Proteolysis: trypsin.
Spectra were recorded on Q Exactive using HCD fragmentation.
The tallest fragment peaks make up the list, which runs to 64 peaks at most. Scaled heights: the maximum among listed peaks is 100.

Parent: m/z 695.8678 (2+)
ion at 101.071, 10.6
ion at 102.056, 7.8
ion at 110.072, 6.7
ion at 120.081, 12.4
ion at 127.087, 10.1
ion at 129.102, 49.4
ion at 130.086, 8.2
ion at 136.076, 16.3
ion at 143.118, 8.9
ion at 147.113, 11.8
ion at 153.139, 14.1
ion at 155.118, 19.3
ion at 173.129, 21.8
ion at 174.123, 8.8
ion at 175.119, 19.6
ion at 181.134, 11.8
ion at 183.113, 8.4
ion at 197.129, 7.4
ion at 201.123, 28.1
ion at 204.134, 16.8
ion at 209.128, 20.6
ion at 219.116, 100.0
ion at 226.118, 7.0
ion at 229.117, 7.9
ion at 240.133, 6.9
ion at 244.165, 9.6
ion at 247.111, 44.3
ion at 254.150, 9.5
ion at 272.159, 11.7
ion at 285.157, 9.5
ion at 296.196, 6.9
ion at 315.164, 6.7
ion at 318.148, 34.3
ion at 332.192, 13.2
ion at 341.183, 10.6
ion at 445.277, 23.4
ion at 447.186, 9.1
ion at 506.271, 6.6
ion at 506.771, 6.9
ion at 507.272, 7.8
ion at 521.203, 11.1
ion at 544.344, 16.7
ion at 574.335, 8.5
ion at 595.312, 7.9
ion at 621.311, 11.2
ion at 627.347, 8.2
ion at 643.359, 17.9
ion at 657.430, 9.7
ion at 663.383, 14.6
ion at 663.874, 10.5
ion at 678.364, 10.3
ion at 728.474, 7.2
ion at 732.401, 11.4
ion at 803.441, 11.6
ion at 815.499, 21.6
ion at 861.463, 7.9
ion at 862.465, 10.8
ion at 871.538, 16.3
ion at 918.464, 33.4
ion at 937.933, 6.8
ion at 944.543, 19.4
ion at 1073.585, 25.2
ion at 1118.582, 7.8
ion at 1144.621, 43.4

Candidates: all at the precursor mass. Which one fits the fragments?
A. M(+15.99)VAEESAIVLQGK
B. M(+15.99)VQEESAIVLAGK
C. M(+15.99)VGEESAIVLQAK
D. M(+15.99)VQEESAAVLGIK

Answer: A

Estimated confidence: confident
Identified fragments: 101.071: immonium Q; 102.056: immonium E; 129.102: y1-H2O; 130.086: y1-NH3; 147.113: y1; 183.113: b2-CH4SO; 204.134: y2; 219.116: a2; 247.111: b2; 254.150: b3-CH4SO; 272.159: internal SAI; 315.164: y3-NH3; 318.148: b3; 332.192: y3; 445.277: y4; 447.186: b4; 544.344: y5; 657.430: y6; 728.474: y7; 815.499: y8; 944.543: y9; 1073.585: y10; 1144.621: y11